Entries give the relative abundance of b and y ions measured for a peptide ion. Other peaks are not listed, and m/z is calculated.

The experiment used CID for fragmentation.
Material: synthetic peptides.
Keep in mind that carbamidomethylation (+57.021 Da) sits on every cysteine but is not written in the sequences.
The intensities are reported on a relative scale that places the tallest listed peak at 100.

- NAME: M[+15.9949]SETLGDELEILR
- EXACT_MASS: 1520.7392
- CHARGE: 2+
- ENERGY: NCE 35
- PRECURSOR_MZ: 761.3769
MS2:
235.075 3% "b2"
288.203 8% "y2"
364.117 8% "b3"
401.287 14% "y3"
444.245 1% "y7++"
465.165 7% "b4"
472.756 1% "y8++"
530.330 17% "y4"
578.249 11% "b5"
635.271 3% "b6"
643.414 11% "y5"
644.343 4% "y11++"
687.859 1% "y12++"
750.297 5% "b7"
772.456 12% "y6"
879.340 3% "b8"
887.483 14% "y7"
944.505 100% "y8"
992.424 6% "b9"
1057.589 25% "y9"
1121.467 8% "b10"
1158.636 26% "y10"
1234.551 6% "b11"
1287.679 6% "y11"
1347.635 5% "b12"
1374.711 1% "y12"

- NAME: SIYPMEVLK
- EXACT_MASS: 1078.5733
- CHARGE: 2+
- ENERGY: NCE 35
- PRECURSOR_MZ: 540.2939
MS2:
201.123 26% "b2"
260.197 1% "y2"
310.178 1% "y5++"
358.704 1% "y6++"
359.265 1% "y3"
364.187 24% "b3"
440.236 91% "y7++"
461.239 1% "b4"
488.308 1% "y4"
496.778 1% "y8++"
592.280 1% "b5"
619.348 1% "y5"
716.401 62% "y6"
721.323 1% "b6"
820.391 1% "b7"
879.464 100% "y7"
933.475 1% "b8"

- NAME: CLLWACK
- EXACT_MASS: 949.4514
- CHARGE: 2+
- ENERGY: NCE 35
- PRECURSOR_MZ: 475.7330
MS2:
147.113 2% "y1"
274.122 34% "b2"
307.143 7% "y2"
339.176 2% "y5++"
378.181 24% "y3"
387.206 37% "b3"
395.718 1% "y6++"
564.260 54% "y4"
573.285 7% "b4"
644.323 4% "b5"
677.344 100% "y5"
790.428 2% "y6"
804.353 7% "b6"

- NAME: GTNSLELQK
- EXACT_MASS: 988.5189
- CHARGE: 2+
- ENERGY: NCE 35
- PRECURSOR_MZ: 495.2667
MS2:
147.113 9% "y1"
159.076 12% "b2"
259.153 1% "y4++"
273.119 5% "b3"
275.171 15% "y2"
359.211 1% "y6++"
360.151 24% "b4"
388.255 36% "y3"
416.232 100% "y7++"
466.756 7% "y8++"
473.235 38% "b5"
517.298 96% "y4"
602.278 16% "b6"
630.382 63% "y5"
715.362 14% "b7"
717.414 57% "y6"
831.457 64% "y7"
843.421 44% "b8"
932.505 1% "y8"

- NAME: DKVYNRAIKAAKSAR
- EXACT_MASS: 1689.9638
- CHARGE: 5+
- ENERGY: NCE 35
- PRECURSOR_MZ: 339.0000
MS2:
123.582 1% "y2++"
154.433 1% "y4+++"
167.098 15% "y3++"
172.102 1% "b3++"
175.119 22% "y1"
178.112 1% "y5+++"
201.791 10% "y6+++"
231.145 8% "y4++"
244.129 8% "b2"
244.489 8% "y7+++"
246.156 28% "y2"
259.473 3% "b6+++"
266.664 13% "y5++"
282.184 3% "y8+++"
283.152 3% "b7+++"
302.182 69% "y6++"
305.863 8% "y9+++"
320.847 17% "b8+++"
333.188 22% "y3"
343.198 6% "b3"
357.896 11% "y10+++"
363.545 4% "b9+++"
366.230 17% "y7++"
387.224 10% "b10+++"
388.706 8% "b6++"
395.911 49% "y11+++"
410.903 15% "b11+++"
422.772 4% "y8++"
424.225 15% "b7++"
450.265 26% "y12+++"
453.602 100% "b12+++"
458.290 6% "y9++"
461.283 9% "y4"
480.767 12% "b8++"
482.612 1% "b13+++"
483.288 6% "y13+++"
506.261 1% "b4"
506.291 1% "b14+++"
525.986 2% "y14+++"
532.320 2% "y5"
536.341 4% "y10++"
544.814 8% "b9++"
580.333 1% "b10++"
593.362 1% "y11++"
603.357 2% "y6"
615.851 3% "b11++"
620.304 1% "b5"
674.894 1% "y12++"
723.415 1% "b13++"
731.452 1% "y7"
776.405 1% "b6"
847.442 1% "b7"
915.573 1% "y9"
960.526 1% "b8"

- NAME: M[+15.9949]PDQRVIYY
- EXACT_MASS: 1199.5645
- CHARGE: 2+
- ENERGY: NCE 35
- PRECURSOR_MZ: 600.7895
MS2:
182.081 4% "y1"
245.095 2% "b2"
345.145 45% "y2"
357.203 1% "y5++"
360.122 3% "b3"
372.179 5% "b6++"
421.232 1% "y6++"
428.721 19% "b7++"
458.229 2% "y3"
478.745 3% "y7++"
488.181 2% "b4"
510.253 100% "b8++"
527.272 2% "y8++"
557.297 1% "y4"
644.282 3% "b5"
713.398 3% "y5"
743.350 10% "b6"
841.457 9% "y6"
856.435 58% "b7"
956.484 7% "y7"
1019.498 8% "b8"
1053.536 2% "y8"